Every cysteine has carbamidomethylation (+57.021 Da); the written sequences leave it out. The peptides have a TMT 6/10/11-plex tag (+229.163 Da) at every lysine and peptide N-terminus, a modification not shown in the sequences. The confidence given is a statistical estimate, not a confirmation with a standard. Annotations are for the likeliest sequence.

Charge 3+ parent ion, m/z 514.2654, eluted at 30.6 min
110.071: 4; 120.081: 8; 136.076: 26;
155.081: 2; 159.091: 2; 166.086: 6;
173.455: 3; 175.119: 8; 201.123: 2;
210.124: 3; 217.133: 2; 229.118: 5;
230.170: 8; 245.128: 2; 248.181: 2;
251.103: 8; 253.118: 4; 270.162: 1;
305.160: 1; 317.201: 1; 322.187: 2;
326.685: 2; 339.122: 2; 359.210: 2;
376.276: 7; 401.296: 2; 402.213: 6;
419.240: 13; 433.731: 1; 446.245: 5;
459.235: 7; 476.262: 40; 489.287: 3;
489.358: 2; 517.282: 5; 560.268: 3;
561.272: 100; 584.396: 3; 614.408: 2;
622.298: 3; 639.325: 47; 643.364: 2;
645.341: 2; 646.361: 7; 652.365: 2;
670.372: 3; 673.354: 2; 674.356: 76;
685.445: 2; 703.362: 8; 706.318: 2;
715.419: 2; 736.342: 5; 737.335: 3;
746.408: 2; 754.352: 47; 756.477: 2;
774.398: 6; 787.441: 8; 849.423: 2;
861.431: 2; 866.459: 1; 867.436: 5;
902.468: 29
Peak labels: 561.272: b3; 674.356: b4; 754.352: y6; 639.325: y5; 476.262: y4; 902.468: b6; 136.076: immonium Y; 419.240: y3; 230.170: tag ion; 175.119: y1; 787.441: b5; 120.081: immonium F; 459.235: y4-NH3; 646.361: a4; 402.213: y3-NH3; 867.436: y7; 229.118: internal DL; 736.342: y6-H2O; 446.245: b2; 622.298: y5-NH3; 210.124: y3^2; 155.081: internal GP; 217.133: internal PF-CO; 322.187: y2; 201.123: internal DL-CO; 849.423: y7-H2O; 245.128: internal PF; 317.201: b1; 305.160: y2-NH3
Assignment: SEDLLDYGPFR - 99%
Theoretical neutral mass: 1539.7772 Da; Backbone bonds with an ion: 10 of 10; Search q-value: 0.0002; From protein: Dolichyl-diphosphooligosaccharide--protein glycosyltransferase subunit 1 (RPN1, P04843); Stretches of unproven order: none

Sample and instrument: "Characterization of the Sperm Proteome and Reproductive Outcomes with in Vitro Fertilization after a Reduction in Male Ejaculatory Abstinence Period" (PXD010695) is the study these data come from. The sample comes from Homo sapiens. The sample: material: sperm from semen; clinical group: normal. The peptides result from digestion with trypsin. Mass spectrometer: Orbitrap Fusion. Fragmentation method: HCD.